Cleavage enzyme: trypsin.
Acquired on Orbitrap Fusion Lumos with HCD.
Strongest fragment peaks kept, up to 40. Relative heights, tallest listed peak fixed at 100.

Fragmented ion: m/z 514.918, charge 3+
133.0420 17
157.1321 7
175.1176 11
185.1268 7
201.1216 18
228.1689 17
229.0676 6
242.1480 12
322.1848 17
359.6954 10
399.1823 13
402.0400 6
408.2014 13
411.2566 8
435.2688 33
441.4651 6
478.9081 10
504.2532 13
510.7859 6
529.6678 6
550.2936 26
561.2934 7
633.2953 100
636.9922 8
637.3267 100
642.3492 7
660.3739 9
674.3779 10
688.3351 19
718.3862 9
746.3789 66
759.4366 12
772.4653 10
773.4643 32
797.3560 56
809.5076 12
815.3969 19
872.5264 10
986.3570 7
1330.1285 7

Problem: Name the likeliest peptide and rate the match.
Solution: ARFEELC(+57.02)SDLFR 0.99

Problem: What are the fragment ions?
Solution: immonium C(cam) = 133.0420, y1 = 175.1176, y2 = 322.1848, y6^2 = 399.1823, y3 = 435.2688, b4 = 504.2532, y4 = 550.2936, b5 = 633.2953, y5 = 637.3267, a6 = 718.3862, b6 = 746.3789, y6 = 797.3560